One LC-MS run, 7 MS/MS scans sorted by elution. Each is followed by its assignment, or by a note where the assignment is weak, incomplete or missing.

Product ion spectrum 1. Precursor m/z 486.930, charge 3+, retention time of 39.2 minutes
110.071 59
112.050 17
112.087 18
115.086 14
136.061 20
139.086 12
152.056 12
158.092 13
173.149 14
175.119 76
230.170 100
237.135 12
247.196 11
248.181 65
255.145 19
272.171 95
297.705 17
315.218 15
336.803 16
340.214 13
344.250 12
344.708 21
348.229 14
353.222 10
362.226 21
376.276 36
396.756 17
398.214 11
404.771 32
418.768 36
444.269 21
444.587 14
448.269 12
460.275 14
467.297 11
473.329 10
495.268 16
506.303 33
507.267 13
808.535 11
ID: [TMT6plex]-RHVTLPSS[Phospho]PR
Match confidence: highly likely
Other candidates: [TMT6plex]-RHVTLPS[Phospho]SPR [less likely]
Positional isomers that this scan does not fully resolve.
Elemental formula: C57[13C]4H105N19[15N]O19P; Calculated monoisotopic mass: 1457.7707 Da
Fragment assignments (top candidate): Imm-H = 110.07, Imm-R-NH3 = 112.09, y1-NH3+ = 158.09, y1+ = 175.12, whole tag = 230.17, y2-NH3+ = 255.15, y2+ = 272.17, b4-H2O++ = 353.22, b4++ = 362.23, b5++ = 418.77, b6++ = 467.30, b2-NH3+ = 506.30

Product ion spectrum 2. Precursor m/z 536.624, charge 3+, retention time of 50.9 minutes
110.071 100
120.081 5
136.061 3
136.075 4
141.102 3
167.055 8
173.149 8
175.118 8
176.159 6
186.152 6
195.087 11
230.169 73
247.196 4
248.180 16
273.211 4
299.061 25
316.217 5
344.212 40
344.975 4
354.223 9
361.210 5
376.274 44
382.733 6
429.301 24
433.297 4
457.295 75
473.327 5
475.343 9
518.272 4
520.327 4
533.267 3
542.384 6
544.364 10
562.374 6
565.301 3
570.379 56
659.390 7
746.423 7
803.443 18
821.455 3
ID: [TMT6plex]-NIIHGS[Phospho]DSVK[TMT6plex]
Match confidence: more likely than not
Other candidates: [TMT6plex]-NIIHGSDS[Phospho]VK[TMT6plex] [less likely]
Positional isomers that this scan does not fully resolve.
Fragment assignments (top candidate): Imm-H = 110.07, int. HG = 195.09, whole tag = 230.17, a1+ = 316.22, b1+ = 344.21, b4++ = 354.22, y1+ = 376.27, b5++ = 382.73, a2+ = 429.30, b2+ = 457.30, y2+ = 475.34, b8-H3PO4++ = 518.27, a3+ = 542.38, y3-H2O+ = 544.36, y3+ = 562.37, b3+ = 570.38, y4-H2O+ = 659.39, y5-H3PO4+ = 746.42, y6-H3PO4+ = 803.44

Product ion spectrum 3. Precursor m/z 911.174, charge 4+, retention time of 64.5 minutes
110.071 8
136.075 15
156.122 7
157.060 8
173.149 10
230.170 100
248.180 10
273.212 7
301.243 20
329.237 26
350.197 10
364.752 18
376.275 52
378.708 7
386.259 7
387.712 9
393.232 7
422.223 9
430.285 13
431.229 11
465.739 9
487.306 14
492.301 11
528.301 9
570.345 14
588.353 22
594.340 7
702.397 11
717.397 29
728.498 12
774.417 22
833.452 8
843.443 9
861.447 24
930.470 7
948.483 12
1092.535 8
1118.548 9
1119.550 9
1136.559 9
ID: [TMT6plex]-SLDQTSPC[Carbamidomethyl]PLVLVRIEEMERDLDMY[Phospho]S[Phospho]R
Match confidence: about even
Other candidates: none in contention
Fragment assignments: Imm-Y = 136.08, whole tag = 230.17, b2+ = 430.29, b5+ = 774.42, a6+ = 833.45, b6-H2O+ = 843.44, b6+ = 861.45, b8+ = 1118.55, b8+ iso1 = 1119.55

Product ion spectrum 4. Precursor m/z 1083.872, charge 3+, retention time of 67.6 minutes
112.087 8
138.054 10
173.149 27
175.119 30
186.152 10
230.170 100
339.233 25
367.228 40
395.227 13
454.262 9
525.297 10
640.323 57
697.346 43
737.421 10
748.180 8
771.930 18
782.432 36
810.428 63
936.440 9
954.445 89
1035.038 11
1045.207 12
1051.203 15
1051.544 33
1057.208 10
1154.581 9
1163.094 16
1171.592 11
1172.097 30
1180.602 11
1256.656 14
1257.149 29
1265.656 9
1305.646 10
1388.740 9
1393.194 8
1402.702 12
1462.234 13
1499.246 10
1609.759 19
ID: [TMT6plex]-HSADGIPPTVLRS[Phospho]PVGLSSDGISSSSSSSR
Match confidence: highly likely
Other candidates: none in contention
Elemental formula: C129[13C]4H223N39[15N]O52P; Calculated monoisotopic mass: 3248.5877 Da
Fragment assignments: Imm-R-NH3 = 112.09, y1+ = 175.12, whole tag = 230.17, a1+ = 339.23, b1+ = 367.23, int. PPTV = 395.23, b2+ = 454.26, b3+ = 525.30, b4+ = 640.32, b5+ = 697.35, b12++ = 737.42, b13-H3PO4++ = 771.93, a6+ = 782.43, b6+ = 810.43, y10-H2O+ = 936.44, y10+ = 954.45, p-H3PO4+++ = 1051.20, p-H3PO4+++ iso1 = 1051.54, y24-H3PO4++ = 1171.59, y26-H3PO4++ = 1256.66, y26-H3PO4++ iso1 = 1257.15, y26++ = 1305.65, y29-H3PO4++ = 1393.19, y17+ = 1609.76

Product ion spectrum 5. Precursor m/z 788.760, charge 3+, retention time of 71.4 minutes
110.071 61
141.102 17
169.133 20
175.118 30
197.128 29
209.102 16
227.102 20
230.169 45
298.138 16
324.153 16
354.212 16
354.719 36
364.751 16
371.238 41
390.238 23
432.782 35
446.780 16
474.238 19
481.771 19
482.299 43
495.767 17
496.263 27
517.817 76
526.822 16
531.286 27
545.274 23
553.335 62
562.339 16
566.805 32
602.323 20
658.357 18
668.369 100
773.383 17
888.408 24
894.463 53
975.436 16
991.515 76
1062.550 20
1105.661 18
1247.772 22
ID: [TMT6plex]-VRPGS[Phospho]ALAAAVAPPEPAEPVR
Match confidence: almost certain
Other candidates: none in contention
Elemental formula: C99[13C]4H172N28[15N]O32P; Calculated monoisotopic mass: 2363.2565 Da
Fragment assignments: int. PV-CO = 169.13, y1+ = 175.12, int. PV = 197.13, int. PE = 227.10, whole tag = 230.17, int. EPA = 298.14, int. PPE = 324.15, y3-NH3+ = 354.21, b5-H3PO4++ = 354.72, y3+ = 371.24, b6-H3PO4++ = 390.24, b7-H3PO4++ = 446.78, b8-H3PO4++ = 482.30, b7++ = 495.77, y9++ = 496.26, b9-H3PO4++ = 517.82, b8++ = 531.29, b10-H3PO4++ = 553.34, b9++ = 566.81, b10++ = 602.32, y6+ = 668.37, y8+ = 894.46, y9+ = 991.52, y10+ = 1062.55, b10-H3PO4+ = 1105.66

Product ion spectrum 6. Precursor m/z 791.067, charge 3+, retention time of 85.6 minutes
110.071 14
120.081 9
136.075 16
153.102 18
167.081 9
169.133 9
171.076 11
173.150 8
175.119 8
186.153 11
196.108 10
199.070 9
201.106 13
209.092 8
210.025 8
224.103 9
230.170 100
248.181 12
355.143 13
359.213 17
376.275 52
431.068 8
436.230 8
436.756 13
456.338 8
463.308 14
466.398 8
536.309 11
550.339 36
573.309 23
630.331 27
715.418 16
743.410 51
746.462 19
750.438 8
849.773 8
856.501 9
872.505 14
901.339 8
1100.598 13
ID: [TMT6plex]-EVDGLLTSEPMGS[Phospho]PVSSK[TMT6plex]
Match confidence: almost certain
Other candidates: none in contention
Elemental formula: C93[13C]8H170N21[15N]2O37PS; Calculated monoisotopic mass: 2370.1795 Da
Fragment assignments: whole tag = 230.17, b1+ = 359.21, y1+ = 376.28, y7-H3PO4++ = 436.76, y2+ = 463.31, y3+ = 550.34, b3+ = 573.31, b4+ = 630.33, a5+ = 715.42, b5+ = 743.41, y5+ = 746.46, b6+ = 856.50, y7-H3PO4+ = 872.51, y9-H3PO4+ = 1100.60

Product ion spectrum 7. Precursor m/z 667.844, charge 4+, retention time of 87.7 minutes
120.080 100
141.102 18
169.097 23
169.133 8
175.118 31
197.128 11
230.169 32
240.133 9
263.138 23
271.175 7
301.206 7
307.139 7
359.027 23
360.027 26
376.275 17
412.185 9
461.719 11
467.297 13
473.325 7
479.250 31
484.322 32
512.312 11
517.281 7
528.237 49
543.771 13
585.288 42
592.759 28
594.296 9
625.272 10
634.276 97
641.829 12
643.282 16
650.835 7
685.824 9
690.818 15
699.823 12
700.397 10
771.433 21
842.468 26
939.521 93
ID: [TMT6plex]-RGS[Phospho]SGSVDETLFALPAASEPVIR
Match confidence: about even
Other candidates: [TMT6plex]-RGSSGS[Phospho]VDETLFALPAASEPVIR [less likely]; [TMT6plex]-RGSS[Phospho]GSVDETLFALPAASEPVIR [less likely]
Positional isomers that this scan does not fully resolve.
Fragment assignments (top candidate): Imm-F = 120.08, int. PA-CO = 141.10, int. PA = 169.10, int. PV-CO = 169.13, y1+ = 175.12, int. PV = 197.13, whole tag = 230.17, int. PAA = 240.13, y2-NH3+ = 271.18, b6-H2O++ = 412.19, b7-H2O++ = 461.72, y4-NH3+ = 467.30, b8-H3PO4++ = 479.25, y4+ = 484.32, b3-H3PO4+ = 512.31, b8++ = 528.24, b9-H3PO4++ = 543.77, b9++ = 592.76, b10-H3PO4++ = 594.30, b10-H2O++ = 634.28, b10++ = 643.28, b11-H3PO4++ = 650.84, b11-H2O++ = 690.82, b11++ = 699.82, y6+ = 700.40, y7+ = 771.43, y8+ = 842.47, y9+ = 939.52

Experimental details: The sample originates from Homo sapiens. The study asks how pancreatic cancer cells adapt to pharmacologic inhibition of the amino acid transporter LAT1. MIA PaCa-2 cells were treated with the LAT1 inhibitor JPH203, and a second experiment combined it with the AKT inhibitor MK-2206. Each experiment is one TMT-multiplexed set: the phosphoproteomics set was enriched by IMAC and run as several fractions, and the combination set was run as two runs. The enzyme used for digestion was trypsin. Analysis was carried out on Q Exactive.